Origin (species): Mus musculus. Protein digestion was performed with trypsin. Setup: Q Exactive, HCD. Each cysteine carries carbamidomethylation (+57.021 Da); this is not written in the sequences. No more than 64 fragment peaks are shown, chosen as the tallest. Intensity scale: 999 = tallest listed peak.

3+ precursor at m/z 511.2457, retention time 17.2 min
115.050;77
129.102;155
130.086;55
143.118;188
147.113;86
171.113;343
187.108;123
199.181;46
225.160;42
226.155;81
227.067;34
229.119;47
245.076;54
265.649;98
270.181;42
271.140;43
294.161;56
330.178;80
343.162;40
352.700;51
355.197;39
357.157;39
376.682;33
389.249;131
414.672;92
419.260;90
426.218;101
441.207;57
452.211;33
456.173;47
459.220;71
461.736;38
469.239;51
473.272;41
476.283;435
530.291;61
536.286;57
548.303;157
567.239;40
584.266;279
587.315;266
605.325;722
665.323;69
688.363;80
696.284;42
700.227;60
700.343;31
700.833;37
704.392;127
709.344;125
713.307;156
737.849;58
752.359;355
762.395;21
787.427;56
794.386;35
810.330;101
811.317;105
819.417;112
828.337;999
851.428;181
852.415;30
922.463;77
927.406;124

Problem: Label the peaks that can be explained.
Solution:
mz,ion
129.102,y(1)-18
130.086,y(1)-17
147.113,y(1)
226.155,b(2)
227.067,DE-18 internal
229.119,VE internal
245.076,DE internal
294.161,y(4)-18(2+)
330.178,SK[GG] internal
352.700,y(5)(2+)
355.197,b(3)
357.157,b(6)(2+)
389.249,y(2)
414.672,b(7)(2+)
441.207,ESK[GG]-18 internal
452.211,b(4)-17
456.173,PEND internal
459.220,ESK[GG] internal
469.239,b(4)
476.283,y(3)
567.239,b(5)-17
584.266,b(5)
587.315,y(4)-18
605.325,y(4)
696.284,b(6)-17
704.392,y(5)
713.307,b(6)
810.330,b(7)-18
811.317,b(7)-17
819.417,y(6)
828.337,b(7)
927.406,b(8)

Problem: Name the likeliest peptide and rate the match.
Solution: KPENDEDVESK[GG]K
Certainty: firm
Alternatives: none